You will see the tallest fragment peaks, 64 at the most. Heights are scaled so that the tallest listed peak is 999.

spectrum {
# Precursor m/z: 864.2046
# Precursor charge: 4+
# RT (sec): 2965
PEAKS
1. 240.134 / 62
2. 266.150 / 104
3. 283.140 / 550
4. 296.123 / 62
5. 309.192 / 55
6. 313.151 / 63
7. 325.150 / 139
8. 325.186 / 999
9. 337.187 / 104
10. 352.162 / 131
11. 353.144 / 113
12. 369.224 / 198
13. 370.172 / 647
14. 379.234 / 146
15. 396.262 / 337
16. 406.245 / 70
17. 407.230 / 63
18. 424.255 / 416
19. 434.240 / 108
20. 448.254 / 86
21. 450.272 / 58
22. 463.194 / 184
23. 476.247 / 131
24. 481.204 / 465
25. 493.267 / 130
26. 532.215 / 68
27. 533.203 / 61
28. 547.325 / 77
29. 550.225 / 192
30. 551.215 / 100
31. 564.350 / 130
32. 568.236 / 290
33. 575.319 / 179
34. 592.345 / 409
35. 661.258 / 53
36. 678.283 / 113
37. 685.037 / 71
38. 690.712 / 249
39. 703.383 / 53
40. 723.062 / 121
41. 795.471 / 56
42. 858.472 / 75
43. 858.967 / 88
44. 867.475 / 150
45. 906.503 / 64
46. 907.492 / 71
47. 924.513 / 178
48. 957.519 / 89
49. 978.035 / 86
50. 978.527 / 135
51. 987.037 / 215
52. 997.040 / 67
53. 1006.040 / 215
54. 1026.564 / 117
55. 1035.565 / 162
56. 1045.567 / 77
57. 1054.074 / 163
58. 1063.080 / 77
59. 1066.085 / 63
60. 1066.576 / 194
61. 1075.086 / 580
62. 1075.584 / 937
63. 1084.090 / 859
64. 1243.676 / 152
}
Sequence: [-17.0265]-QSGPQSQPAPLNVPPPAAPVLGTINDENRRPPR (90%)
Modifications: cyclisation to pyroglutamate on the N-terminus
Formula: C150H241N47O47
Error: -0.6 ppm
Explained intensity: 77%
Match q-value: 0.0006
Observed mass: 3452.789 Da
Peaks accounted for: PAA internal 240.134, PAP internal 266.150, GPQ internal 283.140, PQS internal 313.151, a4 325.150, PLN internal 325.186, PPAA internal 337.187, b4 353.144, y3 369.224, SGPQ internal 370.172, PAPL internal 379.234, PLNV internal 424.255, PPPAA internal 434.240, b5-H2O 463.194, b5 481.204, b6-H2O 550.225, b6-NH3 551.215, b6 568.236, PAPLNV internal 592.345, b7-H2O 678.283, y19 3+ 690.712, y20 3+ 723.062, y6 795.471, y15-H2O 2+ 858.472, y15-NH3 2+ 858.967, y15 2+ 867.475, y7-H2O 906.503, y7-NH3 907.492, y7 924.513, y18-H2O 2+ 978.035, y18-NH3 2+ 978.527, y18 2+ 987.037, y19-H2O 2+ 1026.564, y19 2+ 1035.565, y20-H2O 2+ 1075.086, y20-NH3 2+ 1075.584, y20 2+ 1084.090

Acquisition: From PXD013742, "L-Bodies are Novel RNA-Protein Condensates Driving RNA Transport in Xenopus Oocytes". Sample: Xenopus laevis. Sample conditions: material: oocyte lysate, cross-linked, size-exclusion void-volume fractions; time: stage II oocyte. The protein sample was treated with trypsin for digestion. These spectra were measured on Q Exactive.